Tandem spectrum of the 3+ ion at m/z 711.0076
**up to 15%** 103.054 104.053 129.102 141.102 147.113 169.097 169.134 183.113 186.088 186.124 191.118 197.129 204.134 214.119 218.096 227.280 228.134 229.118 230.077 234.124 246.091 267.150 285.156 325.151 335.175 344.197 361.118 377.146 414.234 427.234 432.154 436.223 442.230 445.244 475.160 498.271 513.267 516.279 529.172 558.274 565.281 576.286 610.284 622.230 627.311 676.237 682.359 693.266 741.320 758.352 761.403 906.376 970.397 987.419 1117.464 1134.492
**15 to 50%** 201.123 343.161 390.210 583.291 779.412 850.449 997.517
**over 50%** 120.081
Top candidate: DLNVANMDNFFAPVFTMGK
Conf.: very high
Competing matches: -
Modifications: none | Formula: C96H143N23O28S2 | Explained intensity: 92% | Cleavages seen: 16 of 18 | Observed mass: 2130.001 Da | Peptide ends: one end was not made by the enzyme
Marked peaks: imm. M (104.053), imm. F (120.081), y1-H2O (129.102), int AP-CO (141.102), y1 (147.113), int AP (169.097), int PV-CO (169.134), int AN (186.088), y2-H2O (186.124), int PV (197.129), a2 (201.123), y2 (204.134), int NV (214.119), int NM-CO (218.096), int LN (228.134), b2 (229.118), int DN (230.077), int NM (246.091), int NVA (285.156), b3-H2O (325.151), y3 (335.175), b3 (343.161), int PVF (344.197), int NMD (361.118), int DNF (377.146), y7^2+ (390.210), a4 (414.234), int ANMD (432.154), y4 (436.223), b4 (442.230), int PVFT (445.244), int NMDN (475.160), b5 (513.267), y5-H2O (565.281), int PVFTM (576.286), y5 (583.291), b6-NH3 (610.284), b6 (627.311), y6 (682.359), b7-NH3 (741.320), b7 (758.352), y7-H2O (761.403), y7 (779.412), y8 (850.449), b9-NH3 (970.397), b9 (987.419), y9 (997.517), b10-NH3 (1117.464), b10 (1134.492)

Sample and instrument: Digestion protease: trypsin. These are HCD spectra.